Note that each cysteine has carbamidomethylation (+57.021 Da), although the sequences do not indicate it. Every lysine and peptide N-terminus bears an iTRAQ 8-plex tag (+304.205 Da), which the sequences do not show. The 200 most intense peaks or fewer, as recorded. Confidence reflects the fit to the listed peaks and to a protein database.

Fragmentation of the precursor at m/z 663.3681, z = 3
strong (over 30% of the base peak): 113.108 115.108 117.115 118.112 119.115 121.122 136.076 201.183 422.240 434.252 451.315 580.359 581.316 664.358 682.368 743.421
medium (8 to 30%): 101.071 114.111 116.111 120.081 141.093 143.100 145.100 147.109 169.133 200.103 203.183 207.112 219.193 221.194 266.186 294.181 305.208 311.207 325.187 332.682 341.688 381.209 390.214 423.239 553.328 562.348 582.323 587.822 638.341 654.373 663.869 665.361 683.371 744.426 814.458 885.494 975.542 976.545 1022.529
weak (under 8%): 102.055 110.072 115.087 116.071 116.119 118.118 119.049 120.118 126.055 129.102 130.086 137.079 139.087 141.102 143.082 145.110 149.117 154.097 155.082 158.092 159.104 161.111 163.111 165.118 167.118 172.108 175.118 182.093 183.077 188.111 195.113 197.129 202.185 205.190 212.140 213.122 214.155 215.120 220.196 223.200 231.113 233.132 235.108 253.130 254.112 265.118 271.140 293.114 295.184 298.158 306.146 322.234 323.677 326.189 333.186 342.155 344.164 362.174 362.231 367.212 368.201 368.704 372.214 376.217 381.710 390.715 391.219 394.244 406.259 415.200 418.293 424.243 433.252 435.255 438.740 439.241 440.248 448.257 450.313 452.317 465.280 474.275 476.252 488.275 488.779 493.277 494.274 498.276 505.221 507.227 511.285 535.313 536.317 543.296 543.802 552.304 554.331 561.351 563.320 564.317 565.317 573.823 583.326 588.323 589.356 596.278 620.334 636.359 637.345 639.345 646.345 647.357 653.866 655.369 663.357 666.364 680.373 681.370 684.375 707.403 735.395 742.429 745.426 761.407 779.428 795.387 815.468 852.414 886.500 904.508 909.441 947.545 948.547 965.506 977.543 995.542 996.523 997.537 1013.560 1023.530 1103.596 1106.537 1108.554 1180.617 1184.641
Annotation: 101.071 = immonium Q | 102.055 = immonium E | 113.108 = tag reporter | 114.111 = tag reporter | 115.108 = tag reporter | 116.111 = tag reporter | 116.119 = tag reporter | 117.115 = tag reporter | 118.112 = tag reporter | 118.118 = tag reporter | 119.115 = tag reporter | 120.118 = tag reporter | 121.122 = tag reporter | 136.076 = immonium Y | 137.079 = immonium Y 13C | 271.140 = internal QAA | 294.181 = internal PPV | 295.184 = internal PPV 13C | 305.208 = intact tag | 306.146 = internal AAY | 325.187 = internal PVQ | 326.189 = internal PVQ 13C | 372.214 = y3^2 | 406.259 = a1 | 422.240 = internal PPVQ | 423.239 = internal PPVQ 13C | 424.243 = internal PPVQ 13C2 | 434.252 = b1 | 435.255 = b1 13C | 451.315 = y1 | 452.317 = y1 13C | 493.277 = internal PPVQA | 553.328 = a2 | 554.331 = a2 13C | 562.348 = y2-18 | 580.359 = y2 | 581.316 = b2 | 582.323 = b2 13C | 583.326 = b2 13C2 | 653.866 = y9^2 | 654.373 = a3 | 682.368 = b3 | 683.371 = b3 13C | 684.375 = b3 13C2 | 743.421 = y3 | 744.426 = y3 13C | 745.426 = y3 13C2 | 761.407 = b4-18 | 814.458 = y4 | 815.468 = y4 13C | 885.494 = y5 | 886.500 = y5 13C | 947.545 = a6 | 948.547 = a6 13C | 975.542 = b6 | 976.545 = b6 13C | 977.543 = b6 13C2 | 996.523 = y6-17 | 1013.560 = y6 | 1103.596 = b7
Top candidate: EFTPPVQAAYQ[Deamidated]K - 99%
Formula: C78[13C]14H142N20[15N]2O26 | Theoretical neutral mass: 1987.0876 Da | Intensity explained: 54% | Cleavages seen: 9 of 11 | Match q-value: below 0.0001 | Residues the ladder does not order: P4-V6

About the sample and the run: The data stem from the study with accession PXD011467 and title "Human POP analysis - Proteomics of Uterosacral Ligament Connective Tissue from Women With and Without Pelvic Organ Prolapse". Organism of origin: Homo sapiens. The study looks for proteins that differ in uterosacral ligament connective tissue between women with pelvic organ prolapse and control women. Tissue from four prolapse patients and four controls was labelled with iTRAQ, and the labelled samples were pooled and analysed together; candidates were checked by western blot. Recorded for this sample: material: uterosacral ligament connective tissue. Protein digestion was performed with trypsin. Spectra from Q Exactive.